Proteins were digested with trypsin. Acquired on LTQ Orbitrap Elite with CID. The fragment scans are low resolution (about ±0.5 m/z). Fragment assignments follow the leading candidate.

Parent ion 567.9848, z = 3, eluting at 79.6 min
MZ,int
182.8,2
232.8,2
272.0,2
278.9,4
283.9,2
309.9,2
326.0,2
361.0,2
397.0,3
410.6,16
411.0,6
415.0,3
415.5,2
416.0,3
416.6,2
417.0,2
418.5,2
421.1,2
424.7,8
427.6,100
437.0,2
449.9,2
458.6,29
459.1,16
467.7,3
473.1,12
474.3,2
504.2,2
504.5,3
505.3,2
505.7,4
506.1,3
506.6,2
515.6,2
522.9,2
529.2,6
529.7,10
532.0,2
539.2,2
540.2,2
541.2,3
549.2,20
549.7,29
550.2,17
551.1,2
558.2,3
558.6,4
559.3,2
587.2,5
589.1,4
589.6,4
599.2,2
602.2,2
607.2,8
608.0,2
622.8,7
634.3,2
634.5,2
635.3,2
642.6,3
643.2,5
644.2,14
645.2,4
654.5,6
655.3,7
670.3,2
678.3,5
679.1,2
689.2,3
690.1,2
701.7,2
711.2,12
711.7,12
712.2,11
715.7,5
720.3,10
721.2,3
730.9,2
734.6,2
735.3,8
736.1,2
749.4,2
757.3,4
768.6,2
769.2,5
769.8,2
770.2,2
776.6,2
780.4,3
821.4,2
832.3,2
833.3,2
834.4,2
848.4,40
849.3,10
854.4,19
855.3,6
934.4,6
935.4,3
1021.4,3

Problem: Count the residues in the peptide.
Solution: Residue count: 16.

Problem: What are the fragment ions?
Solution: 272.0 y2 | 424.7 b9++ | 427.6 y7++ | 458.6 y12+++ | 473.1 b10++ | 529.2 y4 | 529.7 b11++ | 587.2 b12++ | 622.8 b13++ | 644.2 y5 | 645.2 y5 isotope | 678.3 b7 | 679.1 b7 isotope | 730.9 y13++ | 735.3 b8 | 736.1 b8 isotope | 757.3 y6 | 780.4 y14++ | 848.4 b9 | 849.3 b9 isotope | 854.4 y7 | 855.3 y7 isotope

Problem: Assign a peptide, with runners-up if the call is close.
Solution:
* AAVSHVLGLPIDAWPR [confident, 99%]

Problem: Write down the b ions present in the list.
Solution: b7, b8, b9, b10, b11, b12 and b13.

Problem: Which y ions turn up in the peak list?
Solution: y2, y4, y5, y6, y7, y12, y13 and y14.